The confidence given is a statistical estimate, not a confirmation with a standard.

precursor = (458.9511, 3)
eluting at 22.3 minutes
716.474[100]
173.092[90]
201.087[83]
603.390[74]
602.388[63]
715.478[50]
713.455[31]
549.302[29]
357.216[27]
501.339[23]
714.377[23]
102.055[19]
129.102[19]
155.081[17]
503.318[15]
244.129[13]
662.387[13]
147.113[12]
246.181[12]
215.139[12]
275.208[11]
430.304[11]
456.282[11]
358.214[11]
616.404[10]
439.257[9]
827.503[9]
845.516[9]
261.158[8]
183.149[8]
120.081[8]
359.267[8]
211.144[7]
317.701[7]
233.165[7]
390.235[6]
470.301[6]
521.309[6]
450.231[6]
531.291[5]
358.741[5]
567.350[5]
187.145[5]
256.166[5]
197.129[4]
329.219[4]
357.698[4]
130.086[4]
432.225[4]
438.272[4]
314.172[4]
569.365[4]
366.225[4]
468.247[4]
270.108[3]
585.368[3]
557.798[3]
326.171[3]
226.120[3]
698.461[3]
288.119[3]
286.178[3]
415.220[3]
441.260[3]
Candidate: GTKYVIPIIDKK
Chance of being right: 99%
Alternatives: none close
Modifications: none
Bonds covered: 8 of 11
Protein match: Uncharacterized protein (Amuc_1099, B2UR40)
Protein's organism: Akkermansia muciniphila
Neutral mass: 1373.831 Da
Residues whose order the peaks leave open: G1-Y4
Fragment annotation:
716.474[100] unknown
173.092[90] unknown
201.087[83] unknown
603.390[74] unknown
602.388[63] unknown
715.478[50] unknown
713.455[31] y6
549.302[29] b5
357.216[27] unknown
501.339[23] unknown
714.377[23] unknown
102.055[19] unknown
129.102[19] y1-H2O
155.081[17] unknown
503.318[15] y4
244.129[13] unknown
662.387[13] b6
147.113[12] y1
246.181[12] unknown
215.139[12] unknown
275.208[11] y2
430.304[11] unknown
456.282[11] unknown
358.214[11] unknown
616.404[10] y5
439.257[9] unknown
827.503[9] unknown
845.516[9] unknown
261.158[8] unknown
183.149[8] unknown
120.081[8] unknown
359.267[8] unknown
211.144[7] unknown
317.701[7] unknown
233.165[7] unknown
390.235[6] y3
470.301[6] unknown
521.309[6] a5
450.231[6] b4
531.291[5] b5-H2O
358.741[5] unknown
567.350[5] unknown
187.145[5] unknown
256.166[5] unknown
197.129[4] unknown
329.219[4] unknown
357.698[4] unknown
130.086[4] y1-NH3
432.225[4] b4-H2O
438.272[4] unknown
314.172[4] unknown
569.365[4] unknown
366.225[4] unknown
468.247[4] unknown
270.108[3] unknown
585.368[3] unknown
557.798[3] unknown
326.171[3] unknown
226.120[3] unknown
698.461[3] unknown
288.119[3] unknown
286.178[3] unknown
415.220[3] unknown
441.260[3] unknown
Probable co-eluting peptide: AEITAALVK [z=2] - 201.087 b2, 246.181 y2, 314.172 b3, 359.267 y3, 415.220 b4, 430.304 y4, 501.339 y5, 602.388 y6

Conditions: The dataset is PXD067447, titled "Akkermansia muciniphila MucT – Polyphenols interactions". In terms of species, the sample is from Akkermansia muciniphila ATCC BAA-835. The sample: strain: MucT (ATCC BAA-835); material: cells; medium: basal medium; treatment: vehicle control; time: 21 h. The proteins underwent trypsin digestion. The measurements used Orbitrap Exploris 480 as the mass spectrometer and HCD for fragmentation.